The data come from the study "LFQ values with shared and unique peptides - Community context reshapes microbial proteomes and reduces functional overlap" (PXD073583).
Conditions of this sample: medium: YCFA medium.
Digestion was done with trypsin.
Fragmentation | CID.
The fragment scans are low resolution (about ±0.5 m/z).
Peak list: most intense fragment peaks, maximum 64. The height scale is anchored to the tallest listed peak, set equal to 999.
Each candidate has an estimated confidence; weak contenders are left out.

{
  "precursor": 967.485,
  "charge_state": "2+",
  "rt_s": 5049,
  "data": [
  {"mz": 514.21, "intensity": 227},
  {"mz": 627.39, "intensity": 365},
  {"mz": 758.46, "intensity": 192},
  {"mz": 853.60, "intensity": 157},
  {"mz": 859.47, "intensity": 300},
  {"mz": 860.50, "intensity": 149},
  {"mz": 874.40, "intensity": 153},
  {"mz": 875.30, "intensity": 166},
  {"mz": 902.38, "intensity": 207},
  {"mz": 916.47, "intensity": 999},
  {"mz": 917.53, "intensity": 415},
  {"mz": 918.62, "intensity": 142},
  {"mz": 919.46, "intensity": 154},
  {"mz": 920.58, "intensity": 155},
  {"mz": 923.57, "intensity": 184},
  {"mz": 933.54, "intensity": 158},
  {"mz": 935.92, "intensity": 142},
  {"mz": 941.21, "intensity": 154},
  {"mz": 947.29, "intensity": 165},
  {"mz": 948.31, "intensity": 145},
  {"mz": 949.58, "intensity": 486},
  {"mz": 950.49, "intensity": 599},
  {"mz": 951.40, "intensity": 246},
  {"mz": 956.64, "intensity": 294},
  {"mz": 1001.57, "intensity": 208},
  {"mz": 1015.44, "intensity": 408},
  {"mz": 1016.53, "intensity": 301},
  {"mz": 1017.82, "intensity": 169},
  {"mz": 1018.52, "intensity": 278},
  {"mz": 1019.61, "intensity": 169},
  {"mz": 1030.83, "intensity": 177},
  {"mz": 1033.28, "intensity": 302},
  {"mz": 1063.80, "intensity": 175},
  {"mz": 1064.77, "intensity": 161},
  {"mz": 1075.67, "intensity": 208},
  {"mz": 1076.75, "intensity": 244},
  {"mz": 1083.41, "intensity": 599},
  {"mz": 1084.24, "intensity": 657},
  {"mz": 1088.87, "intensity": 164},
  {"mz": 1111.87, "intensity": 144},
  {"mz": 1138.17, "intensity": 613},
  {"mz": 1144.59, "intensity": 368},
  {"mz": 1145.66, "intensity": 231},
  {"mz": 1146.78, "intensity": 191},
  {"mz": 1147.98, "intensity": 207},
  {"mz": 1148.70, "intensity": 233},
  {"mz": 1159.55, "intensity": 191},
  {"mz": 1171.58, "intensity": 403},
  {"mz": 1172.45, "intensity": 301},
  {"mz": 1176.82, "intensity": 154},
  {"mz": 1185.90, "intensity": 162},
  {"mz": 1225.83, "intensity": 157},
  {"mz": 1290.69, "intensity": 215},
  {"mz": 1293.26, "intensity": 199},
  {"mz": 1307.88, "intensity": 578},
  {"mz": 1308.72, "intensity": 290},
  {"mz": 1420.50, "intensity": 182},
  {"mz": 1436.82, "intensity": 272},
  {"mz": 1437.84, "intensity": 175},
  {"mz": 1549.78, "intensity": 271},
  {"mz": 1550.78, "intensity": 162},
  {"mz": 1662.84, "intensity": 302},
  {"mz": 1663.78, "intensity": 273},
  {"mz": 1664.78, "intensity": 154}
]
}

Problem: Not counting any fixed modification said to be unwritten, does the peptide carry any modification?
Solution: None to report.

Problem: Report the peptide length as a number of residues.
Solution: A total of 18 residues.

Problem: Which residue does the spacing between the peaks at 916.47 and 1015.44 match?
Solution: They sit 98.97 apart, and that matches valine (V) (residue mass 99.07).

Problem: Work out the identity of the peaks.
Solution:
  514.21 y4
  627.39 y5 +I
  758.46 y6 +M
  859.47 y7 +T
  916.47 y8 +G
  1015.44 y9 +V
  1144.59 y10 +E
  1307.88 y11 +Y
  1436.82 y12 +E
  919.46 b9
  1018.52 b10 +V
  1075.67 b11 +G
  1662.84 b16
  1290.69 y11-NH3
  902.38 b9-NH3
  1001.57 b10-NH3
  1159.55 b12-NH3
  1549.78 y13 or b15
  860.50 y7 isotope
  917.53 y8 isotope
  1016.53 y9 isotope
  1019.61 b10 isotope
  1145.66 y10 isotope
  1308.72 y11 isotope
  1437.84 y12 isotope

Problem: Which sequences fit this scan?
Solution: AAGANLEYEVGTMIEIPR (confidence 98%)